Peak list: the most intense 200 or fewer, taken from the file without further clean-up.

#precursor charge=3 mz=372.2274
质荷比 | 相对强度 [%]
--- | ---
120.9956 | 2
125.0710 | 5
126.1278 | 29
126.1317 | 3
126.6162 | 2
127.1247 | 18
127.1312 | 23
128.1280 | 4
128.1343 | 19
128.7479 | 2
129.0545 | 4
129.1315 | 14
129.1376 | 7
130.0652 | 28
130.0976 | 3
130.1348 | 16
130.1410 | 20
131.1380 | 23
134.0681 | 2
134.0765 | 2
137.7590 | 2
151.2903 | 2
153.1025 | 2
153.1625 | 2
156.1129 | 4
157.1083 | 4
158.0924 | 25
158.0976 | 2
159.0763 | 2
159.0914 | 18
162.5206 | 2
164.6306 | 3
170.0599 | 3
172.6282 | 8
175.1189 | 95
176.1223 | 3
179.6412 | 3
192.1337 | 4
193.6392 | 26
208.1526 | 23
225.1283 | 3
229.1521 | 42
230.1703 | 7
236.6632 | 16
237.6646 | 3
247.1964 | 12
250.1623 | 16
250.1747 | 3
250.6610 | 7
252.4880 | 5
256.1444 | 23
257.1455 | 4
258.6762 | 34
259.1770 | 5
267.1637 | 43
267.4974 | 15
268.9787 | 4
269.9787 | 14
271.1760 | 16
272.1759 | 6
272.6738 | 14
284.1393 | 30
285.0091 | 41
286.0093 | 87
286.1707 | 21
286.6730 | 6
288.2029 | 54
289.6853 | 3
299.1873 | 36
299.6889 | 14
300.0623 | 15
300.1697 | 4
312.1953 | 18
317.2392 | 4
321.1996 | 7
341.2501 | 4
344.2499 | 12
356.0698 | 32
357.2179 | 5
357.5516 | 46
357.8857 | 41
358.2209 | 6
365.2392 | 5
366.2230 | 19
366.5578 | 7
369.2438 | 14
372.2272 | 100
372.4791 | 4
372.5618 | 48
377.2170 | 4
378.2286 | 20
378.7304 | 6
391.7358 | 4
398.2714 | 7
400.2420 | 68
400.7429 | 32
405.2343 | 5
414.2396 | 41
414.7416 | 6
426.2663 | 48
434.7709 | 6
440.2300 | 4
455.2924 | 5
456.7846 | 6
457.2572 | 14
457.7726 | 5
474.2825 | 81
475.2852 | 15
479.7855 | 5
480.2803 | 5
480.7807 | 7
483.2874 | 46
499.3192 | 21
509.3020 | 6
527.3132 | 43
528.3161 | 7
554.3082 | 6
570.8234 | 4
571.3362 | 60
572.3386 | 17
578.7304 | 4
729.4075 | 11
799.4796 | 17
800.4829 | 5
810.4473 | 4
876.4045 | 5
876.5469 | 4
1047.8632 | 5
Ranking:
1. [TMT6plex]-RGTPWLR - 98%
Mods: a TMT 6/10/11-plex tag on the N-terminus | Elemental formula: C48[13C]4H84N15[15N]O11 | Calculated monoisotopic mass: 1113.6610 Da | Intensity explained: 52% | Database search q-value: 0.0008 | From protein: Thymidine phosphorylase (TYMP, P19971) | Position in protein: 433-439 | Organism: Homo sapiens | Observed mass: 1113.660 Da
Fragment annotation:
m/z 175.1189: y1
m/z 288.2029: y2
m/z 474.2825: y3
m/z 571.3362: y4
m/z 286.1707: y4++
m/z 729.4075: y6
m/z 193.6392: b1++
m/z 272.6738: b3++
m/z 321.1996: b4++
m/z 414.2396: b5++
m/z 157.1083: y1-H2O
m/z 158.0924: y1-NH3
m/z 271.1760: y2-NH3
m/z 457.2572: y3-NH3
m/z 554.3082: y4-NH3
m/z 426.2663: b2-NH3
m/z 527.3132: b3-NH3
m/z 312.1953: b4-H2O++
m/z 810.4473: b5-NH3
m/z 405.2343: b5-H2O++
m/z 366.2230: p-H2O+++
m/z 372.2272: p+++
m/z 159.0763: GT internal
m/z 256.1444: PW-CO internal
m/z 272.1759: WL-CO internal
m/z 284.1393: PW internal
m/z 300.1697: WL internal
m/z 159.0914: Imm-W
m/z 230.1703: tag ion
m/z 126.1278: reporter ion
m/z 126.1317: reporter ion
m/z 127.1247: reporter ion
m/z 127.1312: reporter ion
m/z 128.1280: reporter ion
m/z 128.1343: reporter ion
m/z 129.1315: reporter ion
m/z 129.1376: reporter ion
m/z 130.1348: reporter ion
m/z 130.1410: reporter ion
m/z 131.1380: reporter ion
m/z 176.1223: y1 M+1
m/z 257.1455: PW-CO internal M+1
m/z 286.6730: y4++ M+1
m/z 366.5578: p-H2O+++ M+1
m/z 372.5618: p+++ M+1
m/z 414.7416: b5++ M+1
m/z 475.2852: y3 M+1
m/z 528.3161: b3-NH3 M+1
m/z 572.3386: y4 M+1

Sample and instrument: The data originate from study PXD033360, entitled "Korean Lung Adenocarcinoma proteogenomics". The analysed material came from Homo sapiens. Sample details: material: lung tissue; clinical group: never-smoker lung adenocarcinoma without EGFR or ALK alteration; extract: tryptic peptides, high-pH reversed-phase fraction, global proteome; fraction: 6. Digestion of the proteins employed trypsin. Instrument = Q Exactive; fragmentation = HCD.